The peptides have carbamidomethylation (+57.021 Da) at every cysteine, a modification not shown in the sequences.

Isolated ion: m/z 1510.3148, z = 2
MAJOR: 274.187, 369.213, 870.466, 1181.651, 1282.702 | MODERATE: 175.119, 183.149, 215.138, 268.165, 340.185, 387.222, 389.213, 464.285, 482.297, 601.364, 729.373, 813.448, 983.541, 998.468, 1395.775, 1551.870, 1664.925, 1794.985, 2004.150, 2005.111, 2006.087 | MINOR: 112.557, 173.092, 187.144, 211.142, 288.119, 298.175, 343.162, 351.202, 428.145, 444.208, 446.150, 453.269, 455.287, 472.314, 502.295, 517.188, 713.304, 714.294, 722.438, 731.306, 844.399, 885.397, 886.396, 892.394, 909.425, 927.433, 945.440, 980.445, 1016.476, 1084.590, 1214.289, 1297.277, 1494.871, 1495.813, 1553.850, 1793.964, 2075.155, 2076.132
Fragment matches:
- b(2), 173.092
- y(1), 175.119
- int(PI-CO), 183.149
- int(TL-CO), 187.144
- int(PI), 211.142
- int(TL), 215.138
- b(3)-H2O, 268.165
- y(2), 274.187
- int(SEA), 288.119
- int(PIE), 340.185
- int(IND), 343.162
- b(4)-H2O, 369.213
- b(4), 387.222
- y(3), 389.213
- int(TIND), 444.208
- int(NDSE), 446.150
- int(PIEL), 453.269
- b(5)-H2O, 482.297
- y(4), 502.295
- y(5), 601.364
- b(7), 729.373
- y(7), 813.448
- y(8), 870.466
- b(9)-H2O, 927.433
- b(9), 945.440
- y(9), 983.541
- b(10)-H2O, 998.468
- b(10), 1016.476
- y(10), 1084.590
- y(11), 1181.651
- y(12), 1282.702
- y(13), 1395.775
- y(14), 1494.871
- y(15), 1551.870
- y(19), 2004.150
- y(20), 2075.155
Peptide: ATLTINDSEAPIELGVLTPTLGPDVLDVR 99%
Modifications: none
Precursor error: +0.8 ppm
Explained intensity: 78%
Bond coverage: 19 of 28
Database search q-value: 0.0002
Precursor neutral mass: 3018.615 Da

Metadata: Protein cleavage by trypsin. Instrument: Q Exactive HF, HCD.